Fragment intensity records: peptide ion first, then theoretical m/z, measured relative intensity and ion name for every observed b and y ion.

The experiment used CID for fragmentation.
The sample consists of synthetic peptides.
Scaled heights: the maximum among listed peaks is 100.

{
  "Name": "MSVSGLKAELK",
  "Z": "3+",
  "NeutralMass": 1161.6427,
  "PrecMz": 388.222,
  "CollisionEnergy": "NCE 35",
  "peaks": {"147.113": [1, "y(1)"], "195.123": [1, "y(3)^2"], "219.080": [2, "b(2)"], "230.642": [1, "y(4)^2"], "260.197": [2, "y(2)"], "294.689": [1, "y(5)^2"], "318.148": [1, "b(3)"], "351.231": [4, "y(6)^2"], "352.194": [1, "b(7)^2"], "379.742": [4, "y(7)^2"], "387.713": [1, "b(8)^2"], "389.239": [1, "y(3)"], "405.180": [1, "b(4)"], "423.258": [6, "y(8)^2"], "452.234": [1, "b(9)^2"], "460.277": [2, "y(4)"], "462.202": [1, "b(5)"], "472.792": [14, "y(9)^2"], "508.776": [1, "b(10)^2"], "516.308": [100, "y(10)^2"], "575.286": [1, "b(6)"], "588.372": [1, "y(5)"], "701.456": [1, "y(6)"], "703.381": [1, "b(7)"], "758.477": [1, "y(7)"], "774.418": [1, "b(8)"], "845.509": [1, "y(8)"], "903.460": [1, "b(9)"], "1016.544": [1, "b(10)"]}
}

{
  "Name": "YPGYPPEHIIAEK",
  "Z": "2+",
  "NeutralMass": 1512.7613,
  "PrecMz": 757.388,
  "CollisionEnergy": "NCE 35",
  "peaks": {"261.123": [1, "b(2)"], "276.155": [1, "y(2)"], "318.145": [11, "b(3)"], "347.193": [1, "y(3)"], "420.235": [1, "y(7)^2"], "460.277": [1, "y(4)"], "468.761": [1, "y(8)^2"], "471.211": [1, "b(8)^2"], "481.208": [19, "b(4)"], "517.287": [23, "y(9)^2"], "527.753": [1, "b(9)^2"], "573.361": [1, "y(5)"], "578.261": [1, "b(5)"], "584.295": [1, "b(10)^2"], "598.819": [4, "y(10)^2"], "619.814": [1, "b(11)^2"], "627.330": [15, "y(11)^2"], "675.856": [17, "y(12)^2"], "684.335": [3, "b(12)^2"], "710.420": [2, "y(6)"], "804.356": [1, "b(7)"], "839.462": [1, "y(7)"], "936.515": [7, "y(8)"], "941.415": [1, "b(8)"], "1033.568": [100, "y(9)"], "1054.499": [2, "b(9)"], "1167.583": [3, "b(10)"], "1196.631": [3, "y(10)"], "1238.620": [2, "b(11)"], "1253.652": [5, "y(11)"], "1350.705": [1, "y(12)"], "1367.663": [2, "b(12)"]}
}

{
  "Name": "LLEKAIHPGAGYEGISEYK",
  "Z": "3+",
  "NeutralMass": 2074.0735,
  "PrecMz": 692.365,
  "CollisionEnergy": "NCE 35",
  "peaks": {"227.175": [3, "b(2)"], "278.179": [1, "b(5)^2"], "310.176": [10, "y(2)"], "320.171": [1, "y(5)^2"], "356.218": [1, "b(3)"], "403.250": [3, "b(7)^2"], "413.203": [1, "y(7)^2"], "439.219": [1, "y(3)"], "451.777": [1, "b(8)^2"], "480.287": [4, "b(9)^2"], "484.313": [1, "b(4)"], "494.735": [1, "y(8)^2"], "515.806": [6, "b(10)^2"], "523.245": [1, "y(9)^2"], "526.251": [4, "y(4)"], "544.317": [3, "b(11)^2"], "555.350": [2, "b(5)"], "587.275": [1, "y(11)^2"], "625.848": [3, "b(12)^2"], "635.801": [100, "y(12)^2"], "639.335": [1, "y(5)"], "668.434": [4, "b(6)"], "696.356": [3, "y(6)"], "704.331": [3, "y(13)^2"], "718.880": [1, "b(14)^2"], "760.873": [1, "y(14)^2"], "775.422": [3, "b(15)^2"], "796.391": [11, "y(15)^2"], "805.493": [53, "b(7)"], "818.938": [1, "b(16)^2"], "825.399": [6, "y(7)"], "860.439": [14, "y(16)^2"], "883.460": [16, "b(17)^2"], "902.546": [1, "b(8)"], "924.960": [35, "y(17)^2"], "964.991": [3, "b(18)^2"], "981.502": [3, "y(18)^2"], "988.462": [4, "y(8)"], "1030.604": [1, "b(10)"], "1045.484": [8, "y(9)"], "1087.626": [1, "b(11)"], "1116.521": [4, "y(10)"], "1173.542": [3, "y(11)"], "1250.689": [1, "b(12)"], "1270.595": [6, "y(12)"], "1379.732": [1, "b(13)"], "1407.654": [1, "y(13)"], "1436.753": [1, "b(14)"], "1549.837": [1, "b(15)"], "1591.775": [1, "y(15)"]}
}

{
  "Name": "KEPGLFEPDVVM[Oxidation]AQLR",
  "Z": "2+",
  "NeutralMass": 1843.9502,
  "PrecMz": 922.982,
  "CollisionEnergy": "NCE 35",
  "peaks": {"258.145": [1, "b(2)"], "288.203": [1, "y(2)"], "355.198": [1, "b(3)"], "412.219": [1, "b(4)"], "416.262": [1, "y(3)"], "474.253": [1, "y(8)^2"], "487.299": [3, "y(4)"], "507.251": [1, "b(9)^2"], "522.779": [2, "y(9)^2"], "525.303": [5, "b(5)"], "556.785": [1, "b(10)^2"], "587.300": [1, "y(10)^2"], "606.319": [1, "b(11)^2"], "634.334": [5, "y(5)"], "660.834": [1, "y(11)^2"], "672.372": [6, "b(6)"], "679.837": [1, "b(12)^2"], "715.355": [1, "b(13)^2"], "717.376": [1, "y(12)^2"], "733.403": [6, "y(6)"], "745.887": [1, "y(13)^2"], "779.385": [1, "b(14)^2"], "794.414": [100, "y(14)^2"], "801.414": [18, "b(7)"], "832.471": [13, "y(7)"], "835.927": [1, "b(15)^2"], "858.935": [10, "y(15)^2"], "898.467": [1, "b(8)"], "947.498": [2, "y(8)"], "1013.494": [8, "b(9)"], "1044.551": [77, "y(9)"], "1112.562": [2, "b(10)"], "1173.593": [23, "y(10)"], "1211.631": [2, "b(11)"], "1320.662": [20, "y(11)"], "1358.666": [1, "b(12)"], "1429.703": [1, "b(13)"], "1433.746": [2, "y(12)"], "1490.767": [2, "y(13)"], "1557.762": [1, "b(14)"], "1587.820": [9, "y(14)"], "1670.846": [1, "b(15)"], "1716.863": [1, "y(15)"]}
}

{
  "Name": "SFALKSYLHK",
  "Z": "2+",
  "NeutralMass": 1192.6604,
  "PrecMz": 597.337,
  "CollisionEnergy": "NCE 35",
  "peaks": {"235.108": [46, "b(2)"], "274.166": [1, "b(5)^2"], "284.172": [11, "y(2)"], "306.145": [77, "b(3)"], "324.179": [3, "y(5)^2"], "388.227": [3, "y(6)^2"], "397.256": [10, "y(3)"], "399.213": [6, "b(7)^2"], "419.229": [24, "b(4)"], "444.769": [14, "y(7)^2"], "480.287": [79, "y(8)^2"], "524.285": [50, "b(9)^2"], "547.324": [20, "b(5)"], "553.821": [22, "y(9)^2"], "560.319": [26, "y(4)"], "634.356": [8, "b(6)"], "647.351": [89, "y(5)"], "775.446": [76, "y(6)"], "797.419": [12, "b(7)"], "888.530": [38, "y(7)"], "910.503": [59, "b(8)"], "959.567": [31, "y(8)"], "1047.562": [100, "b(9)"], "1106.636": [1, "y(9)"]}
}

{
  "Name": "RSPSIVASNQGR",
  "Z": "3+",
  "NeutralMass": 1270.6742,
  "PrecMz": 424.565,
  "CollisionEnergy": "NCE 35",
  "peaks": {"171.100": [1, "b(3)^2"], "175.119": [2, "y(1)"], "232.140": [8, "y(2)"], "237.625": [2, "y(4)^2"], "244.140": [12, "b(2)"], "271.158": [4, "b(5)^2"], "281.141": [14, "y(5)^2"], "316.659": [28, "y(6)^2"], "320.692": [72, "b(6)^2"], "341.193": [1, "b(3)"], "356.211": [100, "b(7)^2"], "360.199": [31, "y(3)"], "366.193": [16, "y(7)^2"], "399.727": [53, "b(8)^2"], "428.225": [5, "b(4)"], "456.749": [25, "b(9)^2"], "466.251": [1, "y(9)^2"], "474.242": [31, "y(4)"], "514.778": [4, "y(10)^2"], "520.778": [14, "b(10)^2"], "541.309": [71, "b(5)"], "549.289": [3, "b(11)^2"], "558.294": [1, "y(11)^2"], "561.274": [53, "y(5)"], "632.311": [37, "y(6)"], "640.378": [37, "b(6)"], "711.415": [10, "b(7)"], "731.379": [2, "y(7)"], "798.447": [1, "b(8)"], "912.490": [1, "b(9)"]}
}

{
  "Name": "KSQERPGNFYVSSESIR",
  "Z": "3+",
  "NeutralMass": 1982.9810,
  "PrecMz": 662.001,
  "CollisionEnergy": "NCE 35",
  "peaks": {"216.134": [1, "b(2)"], "237.121": [1, "b(4)^2"], "288.203": [1, "y(2)"], "296.158": [1, "y(5)^2"], "315.172": [1, "b(5)^2"], "344.193": [1, "b(3)"], "363.698": [1, "b(6)^2"], "375.235": [4, "y(3)"], "389.209": [1, "y(7)^2"], "392.209": [1, "b(7)^2"], "449.230": [1, "b(8)^2"], "470.740": [1, "y(8)^2"], "473.235": [1, "b(4)"], "504.278": [2, "y(4)"], "522.765": [3, "b(9)^2"], "544.275": [1, "y(9)^2"], "591.310": [6, "y(5)"], "601.296": [1, "y(10)^2"], "604.296": [10, "b(10)^2"], "629.337": [3, "b(5)"], "629.807": [3, "y(11)^2"], "653.831": [8, "b(11)^2"], "678.333": [22, "y(12)^2"], "678.342": [22, "y(6)"], "697.347": [2, "b(12)^2"], "726.389": [1, "b(6)"], "740.863": [1, "b(13)^2"], "756.384": [5, "y(13)^2"], "777.410": [14, "y(7)"], "783.411": [1, "b(7)"], "805.384": [4, "b(14)^2"], "820.905": [5, "y(14)^2"], "848.900": [2, "b(15)^2"], "884.934": [19, "y(15)^2"], "897.454": [1, "b(8)"], "905.442": [2, "b(16)^2"], "928.450": [100, "y(16)^2"], "940.473": [5, "y(8)"], "1044.522": [1, "b(9)"], "1087.542": [1, "y(9)"], "1201.585": [1, "y(10)"], "1207.585": [1, "b(10)"], "1258.606": [1, "y(11)"], "1306.654": [1, "b(11)"], "1355.659": [1, "y(12)"], "1393.686": [1, "b(12)"], "1480.718": [1, "b(13)"]}
}

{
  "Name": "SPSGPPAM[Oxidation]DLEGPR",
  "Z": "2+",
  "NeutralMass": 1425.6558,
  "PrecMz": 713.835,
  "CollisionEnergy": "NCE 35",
  "peaks": {"272.124": [2, "b(3)"], "272.172": [2, "y(2)"], "329.146": [16, "b(4)"], "329.193": [16, "y(3)"], "417.195": [1, "y(7)^2"], "426.198": [2, "b(5)"], "452.713": [1, "y(8)^2"], "458.236": [4, "y(4)"], "501.240": [4, "y(9)^2"], "523.251": [1, "b(6)"], "549.766": [100, "y(10)^2"], "571.320": [14, "y(5)"], "578.277": [25, "y(11)^2"], "594.288": [2, "b(7)"], "621.793": [16, "y(12)^2"], "670.319": [9, "y(13)^2"], "686.347": [7, "y(6)"], "741.324": [2, "b(8)"], "833.382": [7, "y(7)"], "856.351": [7, "b(9)"], "904.419": [4, "y(8)"], "969.435": [2, "b(10)"], "1001.472": [24, "y(9)"], "1098.477": [23, "b(11)"], "1098.525": [23, "y(10)"], "1155.499": [11, "b(12)"], "1155.546": [11, "y(11)"], "1242.578": [8, "y(12)"], "1252.551": [1, "b(13)"]}
}

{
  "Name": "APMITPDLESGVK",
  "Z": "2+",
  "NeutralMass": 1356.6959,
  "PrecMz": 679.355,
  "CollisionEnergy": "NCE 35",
  "peaks": {"246.181": [1, "y(2)"], "300.138": [11, "b(3)"], "303.203": [1, "y(3)"], "374.198": [1, "y(7)^2"], "390.235": [4, "y(4)"], "413.222": [17, "b(4)"], "422.724": [1, "y(8)^2"], "473.248": [4, "y(9)^2"], "514.269": [23, "b(5)"], "519.277": [2, "y(5)"], "595.310": [5, "y(11)^2"], "611.322": [1, "b(6)"], "632.361": [5, "y(6)"], "643.837": [35, "y(12)^2"], "726.349": [2, "b(7)"], "747.388": [3, "y(7)"], "839.433": [1, "b(8)"], "844.441": [100, "y(8)"], "945.489": [96, "y(9)"], "968.476": [3, "b(9)"], "1055.508": [1, "b(10)"], "1058.573": [28, "y(10)"], "1112.529": [1, "b(11)"], "1189.613": [16, "y(11)"], "1211.598": [2, "b(12)"], "1286.666": [1, "y(12)"]}
}